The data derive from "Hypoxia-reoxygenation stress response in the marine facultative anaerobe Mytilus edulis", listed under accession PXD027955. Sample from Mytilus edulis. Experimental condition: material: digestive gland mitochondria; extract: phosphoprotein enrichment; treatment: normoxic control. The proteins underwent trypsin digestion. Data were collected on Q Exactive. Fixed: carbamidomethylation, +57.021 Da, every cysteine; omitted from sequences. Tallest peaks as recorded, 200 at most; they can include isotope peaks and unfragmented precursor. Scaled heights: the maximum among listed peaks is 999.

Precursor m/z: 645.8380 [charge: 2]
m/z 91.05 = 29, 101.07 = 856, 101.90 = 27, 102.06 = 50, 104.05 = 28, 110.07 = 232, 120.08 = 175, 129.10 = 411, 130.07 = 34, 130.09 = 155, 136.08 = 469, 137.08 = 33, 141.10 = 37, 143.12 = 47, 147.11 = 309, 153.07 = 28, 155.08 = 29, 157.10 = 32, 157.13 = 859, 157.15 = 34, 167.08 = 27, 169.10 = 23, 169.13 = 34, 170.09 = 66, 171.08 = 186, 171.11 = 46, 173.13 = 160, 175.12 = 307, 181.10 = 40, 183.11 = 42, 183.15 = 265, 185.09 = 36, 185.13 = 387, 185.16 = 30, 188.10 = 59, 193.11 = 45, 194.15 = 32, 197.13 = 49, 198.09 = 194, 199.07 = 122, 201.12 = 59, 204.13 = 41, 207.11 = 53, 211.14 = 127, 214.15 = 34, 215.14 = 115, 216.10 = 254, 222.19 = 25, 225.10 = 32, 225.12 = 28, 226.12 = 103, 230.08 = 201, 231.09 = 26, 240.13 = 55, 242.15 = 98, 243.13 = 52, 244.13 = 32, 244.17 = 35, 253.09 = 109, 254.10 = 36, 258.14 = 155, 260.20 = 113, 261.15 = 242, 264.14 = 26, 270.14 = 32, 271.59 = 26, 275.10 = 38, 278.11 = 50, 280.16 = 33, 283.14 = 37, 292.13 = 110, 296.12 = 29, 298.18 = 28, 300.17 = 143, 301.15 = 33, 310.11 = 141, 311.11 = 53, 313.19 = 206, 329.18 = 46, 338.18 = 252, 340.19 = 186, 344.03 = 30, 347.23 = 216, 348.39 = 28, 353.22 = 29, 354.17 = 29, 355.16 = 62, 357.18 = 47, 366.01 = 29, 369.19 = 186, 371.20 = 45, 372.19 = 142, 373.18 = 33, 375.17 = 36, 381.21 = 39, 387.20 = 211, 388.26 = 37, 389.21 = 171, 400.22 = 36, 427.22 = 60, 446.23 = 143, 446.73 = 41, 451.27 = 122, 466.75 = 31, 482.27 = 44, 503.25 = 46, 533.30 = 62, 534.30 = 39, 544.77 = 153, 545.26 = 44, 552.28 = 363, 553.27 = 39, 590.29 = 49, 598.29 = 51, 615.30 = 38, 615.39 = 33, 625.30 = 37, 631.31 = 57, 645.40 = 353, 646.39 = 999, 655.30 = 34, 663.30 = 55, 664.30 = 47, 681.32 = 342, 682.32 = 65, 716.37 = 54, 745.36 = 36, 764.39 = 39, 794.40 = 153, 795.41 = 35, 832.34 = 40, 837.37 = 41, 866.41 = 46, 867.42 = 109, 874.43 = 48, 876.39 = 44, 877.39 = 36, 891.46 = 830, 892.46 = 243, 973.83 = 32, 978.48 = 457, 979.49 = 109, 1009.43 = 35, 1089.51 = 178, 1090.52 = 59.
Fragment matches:
mz,ion
147.11,y1 +K
261.15,y2 +N
389.21,y3 +Q
552.28,y4 +Y
681.32,y5 +E
794.40,y6 +I
891.46,y7 +P
446.23,y7^2
978.48,y8 +S
185.13,b2 +AL
313.19,b3 +Q
400.22,b4 +S
129.10,y1-H2O
130.09,y1-NH3
244.13,y2-NH3
371.20,y3-H2O
372.19,y3-NH3
663.30,y5-H2O
874.43,y7-NH3
1089.51,y9-NH3
544.77,y9-H2O^2
545.26,y9-NH3^2
157.13,a2
157.10,int SP-CO
167.08,int SP-H2O
183.15,int PI-CO
185.09,int SP
188.10,int QS-CO
198.09,int QS-H2O
211.14,int PI
214.15,int LQ-CO
215.14,int IE-CO
216.10,int QS
225.12,int IE-H2O
242.15,int LQ
243.13,int IE
264.14,int YQ-CO
292.13,int YQ
298.18,int SPI
329.18,int LQS
340.19,int PIE
427.22,int SPIE
503.25,int PIEY
631.31,int PIEYQ
101.07,immonium Q
102.06,immonium E
136.08,immonium Y
137.08,immonium Y 13C
446.73,y7^2 13C
664.30,y5-H2O 13C
682.32,y5 13C
795.41,y6 13C
892.46,y7 13C
979.49,y8 13C
1090.52,y9-NH3 13C
Putative IDs:
#1 ALQSPIEYQNK: 99%
Mods: none | Molecular formula: C57H91N15O19 | Calculated monoisotopic mass: 1289.6616 Da | Share of listed intensity explained: 57% | Backbone bonds with an ion: 9 of 10 | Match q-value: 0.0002 | Organism: Mytilus edulis | Observed mass: 1289.661 Da | Residues the ladder does not order: A1-L2